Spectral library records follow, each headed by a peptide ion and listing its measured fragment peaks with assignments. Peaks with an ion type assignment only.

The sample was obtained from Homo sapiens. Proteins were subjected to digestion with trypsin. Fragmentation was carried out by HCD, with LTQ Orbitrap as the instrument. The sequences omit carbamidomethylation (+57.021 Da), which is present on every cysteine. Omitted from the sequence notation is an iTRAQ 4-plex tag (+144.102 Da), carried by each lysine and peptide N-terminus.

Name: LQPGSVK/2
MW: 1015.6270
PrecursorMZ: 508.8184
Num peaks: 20
155.081 2 internal-PG
230.202 3 a1
258.197 4 b1
274.190 2 y1-NH3
291.217 49 y1
358.261 2 a2
371.224 6 y6-H2O²⁺
386.255 11 b2
390.287 11 y2
459.308 2 y3-H2O
477.318 8 y3
500.311 8 precursor-NH3²⁺
516.331 2 y4-H2O
534.340 12 y4
609.349 2 b5-H2O
613.383 5 y5-H2O
631.393 100 y5
741.441 6 y6-H2O
742.425 14 y6-NH3
759.449 3 y6
Confidence in the match: 0.99

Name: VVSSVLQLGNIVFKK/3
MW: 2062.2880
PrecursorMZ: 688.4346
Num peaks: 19
120.081 80 Imm-F
244.180 18 b1
291.216 100 y1
343.249 17 b2
405.282 28 y4²⁺
412.270 23 b3-H2O
430.281 25 b3
461.823 14 y5²⁺
499.304 43 b4-H2O
518.845 13 y6²⁺
563.419 40 y2
598.371 95 b5-H2O
616.379 19 b5
659.414 13 y9-NH3²⁺
659.919 15 y9-NH3²⁺ M+1
682.766 25 precursor-NH3³⁺
710.486 49 y3
729.464 31 b6
809.559 39 y4
Confidence in the match: 0.99

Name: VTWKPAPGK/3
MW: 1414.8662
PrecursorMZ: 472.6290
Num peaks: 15
145.109 33 whole tag
216.182 5 a1
244.177 8 b1
291.215 54 y1
327.214 7 b2-H2O
348.236 17 y2
402.253 33 b4²⁺
443.292 14 y6²⁺
445.289 100 y3
477.295 6 b6-H2O²⁺
486.299 16 b6²⁺
516.327 8 y4
560.333 6 internal-TWK
586.854 9 y8²⁺
613.379 32 y5
Confidence in the match: 0.99

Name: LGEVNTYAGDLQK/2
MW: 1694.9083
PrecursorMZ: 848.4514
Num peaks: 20
129.065 6 internal-AG
136.075 16 Imm-Y
145.109 37 whole tag
230.197 6 a1
258.193 16 b1
291.214 91 y1
401.262 17 y2-H2O
402.244 37 y2-NH3
416.261 22 a3
419.273 11 y2
444.257 100 b3
515.332 13 y3-NH3
532.356 52 y3
543.324 20 b4
647.383 6 y4
657.370 27 b5
704.403 17 y5
740.402 6 b6-H2O
758.417 7 b6
775.440 12 y6
Confidence in the match: 0.90